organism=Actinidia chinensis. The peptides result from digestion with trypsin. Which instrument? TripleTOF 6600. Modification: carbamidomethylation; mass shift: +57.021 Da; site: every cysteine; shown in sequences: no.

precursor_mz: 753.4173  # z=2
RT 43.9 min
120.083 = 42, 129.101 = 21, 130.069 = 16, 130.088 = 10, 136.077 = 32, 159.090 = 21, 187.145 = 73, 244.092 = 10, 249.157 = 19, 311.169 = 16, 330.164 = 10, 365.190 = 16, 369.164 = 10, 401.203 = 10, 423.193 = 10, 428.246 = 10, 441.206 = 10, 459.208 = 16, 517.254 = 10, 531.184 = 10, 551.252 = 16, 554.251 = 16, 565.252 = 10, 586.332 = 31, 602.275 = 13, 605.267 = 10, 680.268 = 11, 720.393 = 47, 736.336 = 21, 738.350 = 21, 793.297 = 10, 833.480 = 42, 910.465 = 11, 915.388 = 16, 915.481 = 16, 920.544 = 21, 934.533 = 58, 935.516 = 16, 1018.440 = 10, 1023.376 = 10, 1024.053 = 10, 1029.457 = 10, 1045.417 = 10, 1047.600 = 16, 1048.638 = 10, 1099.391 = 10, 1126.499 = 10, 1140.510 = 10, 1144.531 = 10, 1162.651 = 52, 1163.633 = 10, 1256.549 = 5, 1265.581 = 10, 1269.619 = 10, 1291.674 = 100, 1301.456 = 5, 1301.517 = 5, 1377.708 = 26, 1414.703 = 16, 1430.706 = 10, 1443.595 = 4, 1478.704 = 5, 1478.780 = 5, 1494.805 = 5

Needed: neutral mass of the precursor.
First m/z − 1.00728, then × 2: 1504.820 Da.

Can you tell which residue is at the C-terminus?
K (lysine).

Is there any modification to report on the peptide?
Negative.

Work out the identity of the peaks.
y(3) +SMK: 365.19
y(6) +ELI: 720.39
y(7) +I: 833.48
y(8) +T: 934.53
y(9) +L: 1047.60
y(10) +D: 1162.65
y(11) +E: 1291.67
b(4): 459.21
b(8): 915.48
y(1)-H2O: 129.10
y(1)-NH3: 130.09
b(4)-H2O: 441.21
a(2): 187.15
DLT internal: 330.16

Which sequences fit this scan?
1. TLEDLTIELISMK [90%]